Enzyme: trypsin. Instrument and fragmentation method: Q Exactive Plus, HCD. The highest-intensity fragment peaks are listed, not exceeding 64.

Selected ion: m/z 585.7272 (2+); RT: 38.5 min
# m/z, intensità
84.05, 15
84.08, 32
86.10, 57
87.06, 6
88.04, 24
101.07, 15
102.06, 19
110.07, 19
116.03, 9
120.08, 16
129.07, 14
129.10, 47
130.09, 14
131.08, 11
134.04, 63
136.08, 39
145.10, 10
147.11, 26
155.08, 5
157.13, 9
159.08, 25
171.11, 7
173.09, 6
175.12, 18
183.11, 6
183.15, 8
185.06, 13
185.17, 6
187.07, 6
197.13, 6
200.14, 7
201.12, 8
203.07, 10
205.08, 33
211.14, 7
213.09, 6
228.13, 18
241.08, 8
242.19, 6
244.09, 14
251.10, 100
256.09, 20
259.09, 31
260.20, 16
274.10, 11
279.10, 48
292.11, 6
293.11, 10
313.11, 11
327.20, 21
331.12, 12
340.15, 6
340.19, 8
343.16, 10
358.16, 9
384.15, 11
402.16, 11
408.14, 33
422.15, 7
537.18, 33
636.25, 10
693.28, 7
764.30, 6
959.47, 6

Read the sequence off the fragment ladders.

A precursor at m/z 585.7272 with charge 2+ means a neutral mass of 1169.440 Da.

Starting from water plus a proton (19.018), the y series reads from the C-terminus:
y1 134.04: +115.02 = D
y2 205.08: +71.04 = A
y3 292.11: +87.03 = S
Beyond the last y ion, up to the whole peptide (MH+): 878.34 = a stretch that the mass alone does not identify

b ladder, starting at 1.007 for a proton, read from the N-terminus:
b2 279.10: +278.09 = possibly D + Y, or F + M, or M + M(+15.99) (order not shown)
b3 408.14: +129.04 = E
b4 537.18: +129.04 = E
b5 636.25: +99.07 = V
b6 693.28: +57.03 = G
b7 764.30: +71.02 = A

Between the cleavages of b 764.30 and y 292.11, by the precursor mass: 115.04 = D

Result: [278.09 Da]EEVGADSAD, incomplete where a mass is shown.

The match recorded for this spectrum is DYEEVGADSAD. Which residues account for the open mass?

Gap 278.09 -> DY (278.090)
Its calculated mass is 1169.436 Da, and the precursor gives 1169.440.

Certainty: confident
Labelled peaks:
mz,ion
134.04,y1+
205.08,y2+
292.11,y3+
279.10,b2+
408.14,b3+
537.18,b4+
636.25,b5+
693.28,b6+
764.30,b7+
116.03,y1-H2O+
187.07,y2-H2O+
274.10,y3-H2O+
88.04,a1+
251.10,a2+
228.13,VGA internal
244.09,GAD internal
331.12,GADS internal
340.15,EEV-H2O internal
343.16,VGAD internal
358.16,EEV internal
422.15,YEE internal
84.05,Imm-E-H2O
102.06,Imm-E
136.08,Imm-Y